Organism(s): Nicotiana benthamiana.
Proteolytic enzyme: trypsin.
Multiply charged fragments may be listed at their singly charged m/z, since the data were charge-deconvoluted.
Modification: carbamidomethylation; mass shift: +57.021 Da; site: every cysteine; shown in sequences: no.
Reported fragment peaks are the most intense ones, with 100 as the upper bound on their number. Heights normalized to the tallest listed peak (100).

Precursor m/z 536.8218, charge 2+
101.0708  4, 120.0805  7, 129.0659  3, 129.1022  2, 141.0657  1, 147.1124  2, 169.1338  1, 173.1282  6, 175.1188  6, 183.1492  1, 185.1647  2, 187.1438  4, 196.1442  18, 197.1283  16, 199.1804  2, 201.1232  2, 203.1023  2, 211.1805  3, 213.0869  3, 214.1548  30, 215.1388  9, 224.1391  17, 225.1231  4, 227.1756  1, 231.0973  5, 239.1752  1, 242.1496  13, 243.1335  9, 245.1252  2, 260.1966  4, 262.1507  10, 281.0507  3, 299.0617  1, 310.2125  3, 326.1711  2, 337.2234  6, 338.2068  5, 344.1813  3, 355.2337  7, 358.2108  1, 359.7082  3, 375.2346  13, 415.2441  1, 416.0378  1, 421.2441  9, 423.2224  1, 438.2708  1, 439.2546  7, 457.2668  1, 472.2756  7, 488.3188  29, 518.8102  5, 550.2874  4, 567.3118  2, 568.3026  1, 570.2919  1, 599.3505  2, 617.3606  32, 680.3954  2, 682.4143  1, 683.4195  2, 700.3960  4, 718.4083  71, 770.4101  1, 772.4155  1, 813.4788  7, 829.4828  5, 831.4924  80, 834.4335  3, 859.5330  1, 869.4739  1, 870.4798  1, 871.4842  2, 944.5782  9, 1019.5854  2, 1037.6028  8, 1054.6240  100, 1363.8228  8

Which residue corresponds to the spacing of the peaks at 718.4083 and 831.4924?
They sit 113.0841 apart, and that matches leucine or isoleucine (L/I) (residue mass 113.0841).

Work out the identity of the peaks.
y1 +R 175.1188
y2 +S 262.1507
y3 +L 375.2346
y4 +L 488.3188
y5 +E 617.3606
y6 +T 718.4083
y6^2+ 359.7082
y7 +L 831.4924
y8 +L 944.5782
b2 +QL 242.1496
b3 +L 355.2337
y2-NH3 245.1252
y3-NH3 358.2108
y5-H2O 599.3505
y6-H2O 700.3960
y7-H2O 813.4788
b2-H2O 224.1391
b2-NH3 225.1231
b3-H2O 337.2234
b3-NH3 338.2068
b4-H2O 438.2708
b4-NH3 439.2546
b5-H2O 567.3118
b5-NH3 568.3026
b6-H2O 680.3954
a1 101.0708
a2 214.1548
internal LS-CO 173.1282
internal LT-CO 187.1438
internal LT-H2O 197.1283
internal LL-CO 199.1804
internal LS 201.1232
internal TE-CO 203.1023
internal TE-H2O 213.0869
internal LT 215.1388
internal LL 227.1756
internal TE 231.0973
internal EL 243.1335
internal LTE-H2O 326.1711
internal LTE 344.1813
internal LLTE 457.2668

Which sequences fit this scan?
{"QLLTELLSR": "almost certain"}

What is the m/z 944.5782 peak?
That peak, m/z 944.5782, is y8: the last 8 residues (LLTELLSR), charge 1+.

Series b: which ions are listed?
b2 and b3.

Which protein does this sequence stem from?
Nuclear pore protein (LOC104242925, A0A1U7Y305, Nicotiana sylvestris), residues 624 to 632; the same sequence is also encoded elsewhere (other genes: 4).

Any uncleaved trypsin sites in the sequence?
Zero.